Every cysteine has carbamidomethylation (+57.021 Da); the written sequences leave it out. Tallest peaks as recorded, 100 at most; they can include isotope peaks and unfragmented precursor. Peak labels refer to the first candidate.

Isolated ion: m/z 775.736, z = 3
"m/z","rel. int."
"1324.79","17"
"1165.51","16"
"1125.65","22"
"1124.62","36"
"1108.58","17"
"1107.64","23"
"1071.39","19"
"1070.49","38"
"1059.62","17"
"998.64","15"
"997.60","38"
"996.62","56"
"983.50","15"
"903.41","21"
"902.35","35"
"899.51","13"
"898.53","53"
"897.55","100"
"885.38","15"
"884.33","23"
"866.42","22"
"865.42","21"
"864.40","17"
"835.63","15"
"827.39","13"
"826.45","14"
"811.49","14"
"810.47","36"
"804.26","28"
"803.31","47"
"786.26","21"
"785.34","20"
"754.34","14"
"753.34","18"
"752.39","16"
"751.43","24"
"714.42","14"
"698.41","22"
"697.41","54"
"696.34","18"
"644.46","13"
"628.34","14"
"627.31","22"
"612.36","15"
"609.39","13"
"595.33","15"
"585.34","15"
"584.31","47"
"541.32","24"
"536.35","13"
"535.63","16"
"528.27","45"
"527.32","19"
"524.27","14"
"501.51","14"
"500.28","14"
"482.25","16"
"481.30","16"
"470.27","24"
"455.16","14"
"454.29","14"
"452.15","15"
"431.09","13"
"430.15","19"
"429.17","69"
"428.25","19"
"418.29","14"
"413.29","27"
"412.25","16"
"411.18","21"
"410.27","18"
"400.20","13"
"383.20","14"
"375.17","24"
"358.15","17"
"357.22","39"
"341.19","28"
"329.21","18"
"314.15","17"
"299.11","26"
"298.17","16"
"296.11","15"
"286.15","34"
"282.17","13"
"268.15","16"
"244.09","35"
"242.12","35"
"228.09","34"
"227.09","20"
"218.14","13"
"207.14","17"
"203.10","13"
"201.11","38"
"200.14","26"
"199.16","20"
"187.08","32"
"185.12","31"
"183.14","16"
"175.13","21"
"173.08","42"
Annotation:
286.15 y(2)
357.22 y(3)
470.27 y(4)
584.31 y(5)
697.41 y(6)
810.47 y(7)
897.55 y(8)
996.62 y(9)
1124.62 y(10)
1324.79 y(12)
244.09 b(2)
375.17 b(3)
803.31 b(7)
902.35 b(8)
268.15 y(2)-H2O
1107.64 y(10)-NH3
227.09 b(2)-NH3
786.26 b(7)-NH3
1070.49 b(10)-H2O
884.33 b(8)-H2O or y(16)^2+
585.34 y(5) isotope
698.41 y(6) isotope
804.26 b(7) isotope
811.49 y(7) isotope
898.53 y(8) isotope
903.41 b(8) isotope
997.60 y(9) isotope
1071.39 b(10)-H2O isotope
1108.58 y(10)-NH3 isotope
1125.65 y(10) isotope
Proposed sequence: QDMPSEDVVSLQVSLINLAMK(+8.01) (99%)
Molecular formula: C93[13C]6H169N23[15N]2O34S2
Theoretical neutral mass: 2324.1847 Da
Matched intensity: 41%
From protein: Vacuolar protein sorting-associated protein 35 (VPS35, Q96QK1)
Organism: Homo sapiens
Observed mass: 2324.186 Da
Order not fixed by the main ion series: Q1-D2, P4-D7, S10-L11, M20-K21

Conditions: The sample was taken from Homo sapiens. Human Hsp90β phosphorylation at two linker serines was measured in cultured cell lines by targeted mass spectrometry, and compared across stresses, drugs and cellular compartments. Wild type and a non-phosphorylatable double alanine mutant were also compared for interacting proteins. Analysis was carried out on Orbitrap Fusion. Fragment tolerance: 0.5 m/z.